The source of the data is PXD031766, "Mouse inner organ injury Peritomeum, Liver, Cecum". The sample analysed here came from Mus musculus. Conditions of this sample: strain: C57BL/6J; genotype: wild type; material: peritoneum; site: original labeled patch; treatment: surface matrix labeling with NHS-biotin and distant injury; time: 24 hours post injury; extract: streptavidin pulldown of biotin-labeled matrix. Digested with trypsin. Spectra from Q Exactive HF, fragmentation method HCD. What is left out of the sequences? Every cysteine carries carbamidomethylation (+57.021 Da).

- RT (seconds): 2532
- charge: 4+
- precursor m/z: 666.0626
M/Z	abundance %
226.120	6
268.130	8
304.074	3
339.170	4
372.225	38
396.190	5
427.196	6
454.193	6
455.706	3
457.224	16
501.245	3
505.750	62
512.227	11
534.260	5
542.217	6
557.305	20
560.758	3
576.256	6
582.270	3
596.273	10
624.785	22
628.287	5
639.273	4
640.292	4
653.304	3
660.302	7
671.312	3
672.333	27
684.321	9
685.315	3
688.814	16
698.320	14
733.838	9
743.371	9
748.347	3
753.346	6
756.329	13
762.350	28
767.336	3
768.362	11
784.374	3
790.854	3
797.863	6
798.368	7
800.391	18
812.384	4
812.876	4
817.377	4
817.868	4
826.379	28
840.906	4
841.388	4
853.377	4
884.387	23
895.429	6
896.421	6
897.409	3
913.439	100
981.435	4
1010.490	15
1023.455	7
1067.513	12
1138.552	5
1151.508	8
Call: GAP[Oxidation]GDRGEAGPP[Oxidation]GPAGFAGPP[Oxidation]GADGQPGAK
Estimated confidence: about even, 60%
Measured neutral mass: 2660.221 Da
Annotated peaks: {"int. QP": 226.120, "int. GPP[Oxidation]": 268.130, "y4": 372.225, "int. P[Oxidation]GPAG": 396.190, "int. PP[Oxidation]GAD": 454.193, "y10++": 457.224, "int. PAGFAG": 501.245, "y11++": 505.750, "y12++": 534.260, "y6": 557.305, "b13++": 576.256, "b14++": 624.785, "b15++": 660.302, "y7": 672.333, "b16++": 688.814, "y8": 743.371, "b17-H2O++": 753.346, "b8": 756.329, "b17++": 762.350, "y18++": 784.374, "b18++": 797.863, "b18++ 13C": 798.368, "y9": 800.391, "b19-H2O++": 817.377, "b19-NH3++": 817.868, "b19++": 826.379, "y19++": 840.906, "b10": 884.387, "y10-H2O": 895.429, "y10-NH3": 896.421, "y10": 913.439, "b11": 981.435, "y11": 1010.490, "y12": 1067.513, "y13": 1138.552, "b13": 1151.508}